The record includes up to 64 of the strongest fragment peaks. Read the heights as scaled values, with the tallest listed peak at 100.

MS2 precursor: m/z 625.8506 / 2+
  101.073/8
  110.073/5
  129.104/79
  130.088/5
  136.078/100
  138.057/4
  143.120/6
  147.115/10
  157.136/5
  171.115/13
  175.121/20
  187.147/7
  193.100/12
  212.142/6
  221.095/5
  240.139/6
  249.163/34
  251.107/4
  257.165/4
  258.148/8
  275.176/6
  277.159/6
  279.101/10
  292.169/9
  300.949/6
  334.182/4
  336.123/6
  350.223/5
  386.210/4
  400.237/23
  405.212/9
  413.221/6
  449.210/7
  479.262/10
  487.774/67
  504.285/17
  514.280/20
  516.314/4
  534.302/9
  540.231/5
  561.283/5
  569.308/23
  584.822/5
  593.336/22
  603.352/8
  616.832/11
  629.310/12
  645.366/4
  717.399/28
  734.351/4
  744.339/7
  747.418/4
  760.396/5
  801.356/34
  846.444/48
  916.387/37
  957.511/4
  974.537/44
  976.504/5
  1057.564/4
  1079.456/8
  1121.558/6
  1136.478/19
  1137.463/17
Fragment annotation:
136.078: imm Y
487.774: y8²⁺
846.444: y7
974.537: y8
249.163: a2
717.399: y6
569.308: y9²⁺
175.121: y1
504.285: y4
479.262: y8-NH3²⁺
292.169: internal-YK
534.302: b4
405.212: y3
603.352: y5
258.148: internal-KE
240.139: internal-KE-H2O
277.159: b2
747.418: b6
957.511: y8-NH3
Top hit: LYKENVVTER
Match confidence: 99%
Elemental formula: C55H91N15O18; Precursor mass error: +16.0 ppm; Share of listed intensity explained: 49%; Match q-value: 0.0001; Neutral mass: 1249.687 Da; Order not shown by the fragments: T8-E9
Further peaks fit a co-eluting peptide: LGYDGDDNPQR (2+, m/z 625.28): b2 171.115, b3 334.182, y3 400.237, b4 449.210, y4 514.280, y5 629.310, y6 744.339, y7 801.356, y8 916.387, y9 1079.456, y10 1136.478

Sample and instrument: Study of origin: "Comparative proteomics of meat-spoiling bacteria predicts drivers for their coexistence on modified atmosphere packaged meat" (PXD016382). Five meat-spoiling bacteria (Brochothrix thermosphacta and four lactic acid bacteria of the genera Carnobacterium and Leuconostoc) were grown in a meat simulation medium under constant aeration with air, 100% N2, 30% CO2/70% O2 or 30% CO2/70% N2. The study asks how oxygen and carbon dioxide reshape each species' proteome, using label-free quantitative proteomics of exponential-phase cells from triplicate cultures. Experimental condition: material: bacterial cells; medium: meat simulation medium; time: exponential growth phase. Digestion: trypsin. Mass spectrometer: Q Exactive HF-X. Fragmentation method: HCD.